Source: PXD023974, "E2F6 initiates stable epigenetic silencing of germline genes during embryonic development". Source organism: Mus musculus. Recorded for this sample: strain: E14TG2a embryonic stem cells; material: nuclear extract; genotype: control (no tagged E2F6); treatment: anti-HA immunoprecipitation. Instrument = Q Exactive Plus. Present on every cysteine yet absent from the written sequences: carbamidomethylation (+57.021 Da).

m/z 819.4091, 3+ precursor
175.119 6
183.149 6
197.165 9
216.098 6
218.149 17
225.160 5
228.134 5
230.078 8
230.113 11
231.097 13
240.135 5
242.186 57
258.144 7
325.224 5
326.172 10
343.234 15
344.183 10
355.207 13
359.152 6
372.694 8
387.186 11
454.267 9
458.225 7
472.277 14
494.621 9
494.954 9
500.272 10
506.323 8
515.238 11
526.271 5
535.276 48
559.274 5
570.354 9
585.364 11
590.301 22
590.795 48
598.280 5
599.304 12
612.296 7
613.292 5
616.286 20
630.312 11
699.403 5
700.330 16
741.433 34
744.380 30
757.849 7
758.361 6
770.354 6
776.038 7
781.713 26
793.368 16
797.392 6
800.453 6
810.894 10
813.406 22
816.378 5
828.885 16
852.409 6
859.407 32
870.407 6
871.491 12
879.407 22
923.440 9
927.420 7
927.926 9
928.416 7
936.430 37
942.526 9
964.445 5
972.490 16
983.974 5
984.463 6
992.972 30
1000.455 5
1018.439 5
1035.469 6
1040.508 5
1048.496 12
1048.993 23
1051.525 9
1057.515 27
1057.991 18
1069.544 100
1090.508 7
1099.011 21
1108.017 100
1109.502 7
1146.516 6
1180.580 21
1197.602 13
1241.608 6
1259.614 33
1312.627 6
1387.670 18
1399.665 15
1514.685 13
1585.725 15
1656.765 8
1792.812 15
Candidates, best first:
1. IKTELNTAADSDQPLDKTCHAK: 99%
Modified residues: only the fixed ones; Formula: C102H170N30O38S; Cleavages seen: 20 of 21; Measured neutral mass: 2455.205 Da; Order taken from the database: A21-K22
Ions assigned: 1108.02 -> y20(2+) | 1069.54 -> y9 | 242.19 -> b2 | 535.28 -> y9(2+) | 590.80 -> y10-NH3(2+) | 936.43 -> y17(2+) | 1259.61 -> b12 | 859.41 -> y7 | 744.38 -> y6 | 992.97 -> y18(2+) | 781.71 -> y21(3+) | 1048.99 -> y19-H2O(2+)+i | 879.41 -> y16(2+) | 590.30 -> y10-H2O(2+) | 813.41 -> parent-H2O(3+) | 1099.01 -> y20-H2O(2+) | 1180.58 -> y10-NH3 | 616.29 -> y5 | 1387.67 -> b13 | 218.15 -> y2 | 700.33 -> y12(2+) | 828.89 -> y15(2+) | 972.49 -> y8 | 793.37 -> y14(2+) | 1399.67 -> y12 | 1585.73 -> y14 | 343.23 -> b3 | 472.28 -> b4 | 1514.69 -> y13 | 355.21 -> y3 | 231.10 -> internal TE | 1197.60 -> y10 | 871.49 -> b8 | 599.30 -> y10(2+) | 1048.50 -> y19-H2O(2+) | 630.31 -> b12(2+) | 585.36 -> b5 | 515.24 -> y4 | 344.18 -> internal TEL | 326.17 -> internal PLD | 942.53 -> b9 | 927.93 -> y17-NH3(2+) | 454.27 -> b4-H2O | 1656.77 -> y15 | 372.69 -> y6(2+) | 757.85 -> y13(2+) | 458.23 -> internal TELN | 928.42 -> y17-NH3(2+)+i | 927.42 -> y17-H2O(2+) | 1312.63 -> y11 | 216.10 -> internal NT | 359.15 -> internal TAAD | 870.41 -> y16-H2O(2+) | 800.45 -> b7 | 758.36 -> y13(2+)+i | 1241.61 -> b12-H2O | 984.46 -> y18-NH3(2+) | 983.97 -> y18-H2O(2+) | 325.22 -> b3-H2O | 699.40 -> b6 | 225.16 -> b2-NH3 | 228.13 -> internal LN | 598.28 -> y5-H2O | 526.27 -> y9-H2O(2+)